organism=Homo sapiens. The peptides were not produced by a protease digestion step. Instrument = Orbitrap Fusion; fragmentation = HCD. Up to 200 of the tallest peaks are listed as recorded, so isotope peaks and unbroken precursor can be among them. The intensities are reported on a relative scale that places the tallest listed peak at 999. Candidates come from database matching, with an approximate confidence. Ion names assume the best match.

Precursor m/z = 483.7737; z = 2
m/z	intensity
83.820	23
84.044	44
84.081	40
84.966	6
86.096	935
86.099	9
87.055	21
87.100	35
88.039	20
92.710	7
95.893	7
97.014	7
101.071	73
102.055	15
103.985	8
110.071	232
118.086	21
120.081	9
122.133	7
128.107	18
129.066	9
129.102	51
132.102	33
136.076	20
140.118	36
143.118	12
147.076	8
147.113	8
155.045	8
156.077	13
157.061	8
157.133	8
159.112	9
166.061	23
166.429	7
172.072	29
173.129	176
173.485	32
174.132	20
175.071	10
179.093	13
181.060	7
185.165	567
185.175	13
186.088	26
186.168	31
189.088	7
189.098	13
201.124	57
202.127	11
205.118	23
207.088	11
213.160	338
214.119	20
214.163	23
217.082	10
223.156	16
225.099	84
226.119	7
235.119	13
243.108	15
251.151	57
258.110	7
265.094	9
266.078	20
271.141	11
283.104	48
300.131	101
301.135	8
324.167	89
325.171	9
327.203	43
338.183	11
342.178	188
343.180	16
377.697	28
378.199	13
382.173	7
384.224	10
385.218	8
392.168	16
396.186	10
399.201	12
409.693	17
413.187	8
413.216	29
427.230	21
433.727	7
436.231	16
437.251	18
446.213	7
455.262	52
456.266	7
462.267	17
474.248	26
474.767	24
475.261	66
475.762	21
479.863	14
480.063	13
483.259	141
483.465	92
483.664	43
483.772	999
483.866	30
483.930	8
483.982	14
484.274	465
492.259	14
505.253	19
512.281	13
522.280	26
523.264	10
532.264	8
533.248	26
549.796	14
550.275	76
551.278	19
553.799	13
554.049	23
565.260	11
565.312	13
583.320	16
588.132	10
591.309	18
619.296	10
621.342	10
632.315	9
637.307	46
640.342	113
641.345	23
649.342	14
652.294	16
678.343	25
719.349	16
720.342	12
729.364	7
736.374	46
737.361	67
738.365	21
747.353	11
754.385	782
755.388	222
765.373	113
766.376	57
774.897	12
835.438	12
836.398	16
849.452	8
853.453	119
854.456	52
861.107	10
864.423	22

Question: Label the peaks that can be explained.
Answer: 118.09 [y1 +V] | 205.12 [y2 +S] | 342.18 [y3 +H] | 455.26 [y4 +I] | 583.32 [y5 +Q] | 640.34 [y6 +G] | 754.39 [y7 +N] | 377.70 [y7²⁺] | 853.45 [y8 +V] | 427.23 [y8²⁺] | 213.16 [b2 +IV] | 327.20 [b3 +N] | 384.22 [b4 +G] | 512.28 [b5 +Q] | 849.45 [b8 +IHS] | 324.17 [y3-H2O] | 437.25 [y4-H2O] | 565.31 [y5-H2O] | 736.37 [y7-H2O] | 737.36 [y7-NH3] | 835.44 [y8-H2O] | 185.17 [a2] | 474.77 [precursor-H2O²⁺] | 475.26 [precursor-NH3²⁺] | 483.77 [precursor²⁺] | 172.07 [int NG] | 186.09 [int GQ] | 207.09 [int HS-H2O] | 214.12 [int VN] | 223.16 [int IH-CO] | 225.10 [int HS] | 251.15 [int IH] | 271.14 [int VNG] | 300.13 [int NGQ] | 338.18 [int IHS] | 399.20 [int VNGQ] | 413.22 [int NGQI] | 436.23 [int GQIH] | 84.04 [Q-NH3 immonium] | 86.10 [L/I immonium] | 87.06 [N immonium] | 101.07 [Q immonium] | 110.07 [H immonium] | 87.10 [L/I immonium iso1] | 186.17 [a2 iso1] | 214.16 [b2 iso1] | 301.14 [int NGQ iso1] | 325.17 [y3-H2O iso1] | 343.18 [y3 iso1] | 378.20 [y7²⁺ iso1] | 456.27 [y4 iso1] | 475.76 [precursor-NH3²⁺ iso1] | 641.35 [y6 iso1] | 738.37 [y7-NH3 iso1] | 755.39 [y7 iso1] | 854.46 [y8 iso1]

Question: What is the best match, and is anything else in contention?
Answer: IVNGQIHSV
P(correct): 0.99